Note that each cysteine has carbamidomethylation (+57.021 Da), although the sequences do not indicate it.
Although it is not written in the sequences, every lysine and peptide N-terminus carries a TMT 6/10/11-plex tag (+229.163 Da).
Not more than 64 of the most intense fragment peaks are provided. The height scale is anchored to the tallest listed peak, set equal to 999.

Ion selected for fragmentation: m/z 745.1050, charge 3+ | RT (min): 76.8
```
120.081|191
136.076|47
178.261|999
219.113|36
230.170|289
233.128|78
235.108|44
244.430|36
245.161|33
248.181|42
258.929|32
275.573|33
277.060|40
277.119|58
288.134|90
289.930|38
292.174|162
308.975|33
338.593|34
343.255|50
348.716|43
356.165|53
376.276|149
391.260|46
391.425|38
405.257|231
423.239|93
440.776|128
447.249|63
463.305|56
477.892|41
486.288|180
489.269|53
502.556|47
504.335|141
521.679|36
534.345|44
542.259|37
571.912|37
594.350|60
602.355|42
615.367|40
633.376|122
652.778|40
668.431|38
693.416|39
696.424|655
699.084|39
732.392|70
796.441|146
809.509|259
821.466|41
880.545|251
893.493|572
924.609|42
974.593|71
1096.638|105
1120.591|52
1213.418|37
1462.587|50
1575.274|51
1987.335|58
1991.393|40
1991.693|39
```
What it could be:
#1 QGAPLIAFSLLPYEQK (very high)
Mods: only the fixed ones; Elemental formula: C100[13C]8H171N21[15N]2O27; Monoisotopic mass: 2232.2924 Da; Error: +0.4 ppm; Intensity explained: 49%; Cleavages seen: 9 of 15; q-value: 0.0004; Measured neutral mass: 2232.293 Da; Stretches of unproven order: Q1-A3, P4-L5, F8-L11
Annotated peaks:
- 120.08: imm(F)
- 136.08: imm(Y)
- 219.11: internal-AF
- 230.17: intact tag
- 235.11: internal-FS
- 376.28: y1
- 447.25: y5(2+)
- 486.29: b3
- 504.34: y2
- 615.37: y3-H2O
- 633.38: y3
- 668.43: a5
- 696.42: b5
- 796.44: y4
- 809.51: b6
- 880.55: b7
- 893.49: y5
- 1096.64: b9-H2O

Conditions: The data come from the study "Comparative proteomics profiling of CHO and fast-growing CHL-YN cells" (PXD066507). The analysed material came from Cricetulus griseus. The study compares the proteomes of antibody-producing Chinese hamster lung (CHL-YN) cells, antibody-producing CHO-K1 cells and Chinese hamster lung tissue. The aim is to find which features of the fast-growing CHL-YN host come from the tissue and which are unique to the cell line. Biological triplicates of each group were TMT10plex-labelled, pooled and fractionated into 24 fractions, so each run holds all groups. Cleavage enzyme: trypsin. Instrument used: Orbitrap Fusion Lumos. Fragmentation used: HCD.